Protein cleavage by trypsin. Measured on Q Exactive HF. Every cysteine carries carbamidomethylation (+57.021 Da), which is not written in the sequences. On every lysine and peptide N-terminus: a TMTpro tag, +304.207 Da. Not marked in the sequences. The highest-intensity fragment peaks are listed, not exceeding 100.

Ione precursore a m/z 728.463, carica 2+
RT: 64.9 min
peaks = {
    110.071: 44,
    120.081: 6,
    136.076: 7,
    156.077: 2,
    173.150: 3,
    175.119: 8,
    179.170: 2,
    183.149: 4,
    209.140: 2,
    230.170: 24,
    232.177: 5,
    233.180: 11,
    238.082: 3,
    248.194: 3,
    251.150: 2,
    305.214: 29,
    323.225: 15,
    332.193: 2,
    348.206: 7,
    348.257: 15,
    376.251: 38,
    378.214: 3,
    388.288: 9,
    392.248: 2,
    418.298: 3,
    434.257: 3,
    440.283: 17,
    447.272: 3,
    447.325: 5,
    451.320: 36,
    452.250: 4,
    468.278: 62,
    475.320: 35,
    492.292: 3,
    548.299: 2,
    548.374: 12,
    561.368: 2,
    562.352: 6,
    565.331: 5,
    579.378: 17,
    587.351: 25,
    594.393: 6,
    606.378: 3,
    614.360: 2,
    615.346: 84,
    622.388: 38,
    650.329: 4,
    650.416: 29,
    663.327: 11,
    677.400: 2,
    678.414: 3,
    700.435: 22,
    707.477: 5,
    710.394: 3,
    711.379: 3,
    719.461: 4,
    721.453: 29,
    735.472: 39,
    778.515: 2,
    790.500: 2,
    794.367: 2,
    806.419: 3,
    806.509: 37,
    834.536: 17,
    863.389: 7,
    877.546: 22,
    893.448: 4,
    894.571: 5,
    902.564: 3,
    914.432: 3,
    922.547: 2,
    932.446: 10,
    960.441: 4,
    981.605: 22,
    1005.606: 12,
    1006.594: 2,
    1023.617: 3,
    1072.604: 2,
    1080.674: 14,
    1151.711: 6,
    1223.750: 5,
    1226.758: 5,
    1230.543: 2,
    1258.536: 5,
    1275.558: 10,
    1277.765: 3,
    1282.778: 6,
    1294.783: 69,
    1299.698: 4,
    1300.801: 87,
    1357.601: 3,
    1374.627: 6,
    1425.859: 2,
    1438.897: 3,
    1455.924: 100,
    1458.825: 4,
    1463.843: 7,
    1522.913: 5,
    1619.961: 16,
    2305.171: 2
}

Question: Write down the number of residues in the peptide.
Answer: Peptide length = 8 residues.

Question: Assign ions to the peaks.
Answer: y1 = 451.320, y2 = 579.378, y3 = 650.416, y4 = 721.453, y5 = 834.536, y6 = 981.605, y7 = 1080.674, b1 = 376.251, b2 = 475.320, b3 = 622.388, b4 = 735.472, b5 = 806.509, b6 = 877.546, b7 = 1005.606, y2-H2O = 561.368, y2-NH3 = 562.352, a1 = 348.257, a2 = 447.325, a3 = 594.393, a4 = 707.477, a5 = 778.515, precursor-H2O²⁺ = 719.461, precursor = 1455.924, F immonium = 120.081, tag ion = 305.214

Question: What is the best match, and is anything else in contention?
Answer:
1) AVFLAAQK (0.99)